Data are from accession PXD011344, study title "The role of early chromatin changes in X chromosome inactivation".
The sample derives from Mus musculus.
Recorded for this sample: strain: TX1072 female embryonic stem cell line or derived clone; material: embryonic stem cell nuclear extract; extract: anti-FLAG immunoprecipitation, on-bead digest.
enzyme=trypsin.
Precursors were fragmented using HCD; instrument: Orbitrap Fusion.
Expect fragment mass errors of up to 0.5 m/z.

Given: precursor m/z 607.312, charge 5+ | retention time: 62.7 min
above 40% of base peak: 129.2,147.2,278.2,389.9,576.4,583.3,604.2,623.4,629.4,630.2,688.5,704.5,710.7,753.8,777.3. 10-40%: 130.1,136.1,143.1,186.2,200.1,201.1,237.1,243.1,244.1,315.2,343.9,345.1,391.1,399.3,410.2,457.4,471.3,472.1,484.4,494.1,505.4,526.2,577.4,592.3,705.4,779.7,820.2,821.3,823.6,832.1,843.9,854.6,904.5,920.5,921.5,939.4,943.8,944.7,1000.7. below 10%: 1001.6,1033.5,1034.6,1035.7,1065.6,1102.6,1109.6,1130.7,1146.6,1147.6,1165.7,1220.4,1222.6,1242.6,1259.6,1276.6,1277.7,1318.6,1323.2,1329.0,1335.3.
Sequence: RQNLEHYNGKEFEKLLEEAQANIMK (99%)
Modified residues: none
Explained intensity: 47%
Cleavages seen: 16 of 24
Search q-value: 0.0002
Stretches of unproven order: R1-Q2, L4-H6, N8-E13
Labelled peaks: a1 or y1-H2O (129.2) | Imm-Y (136.1) | b2++ (143.1) | y1 (147.2) | b3++ (200.1) | y2 (278.2) | b6++ (389.9) | y3 (391.1) | b3 (399.3) | b7++ (471.3) | y4 (505.4) | y5 (576.4) | y5 iso1 (577.4) | b5-H2O (623.4) | y6 (704.5) | b17+++ (710.7) | b18+++ (753.8) | b19+++ (777.3) | b13++ (823.6) | y8 (904.5) | b16++ (1000.7) | y9 (1033.5) | y10 (1146.6) | b10-H2O (1222.6) | y11 (1259.6)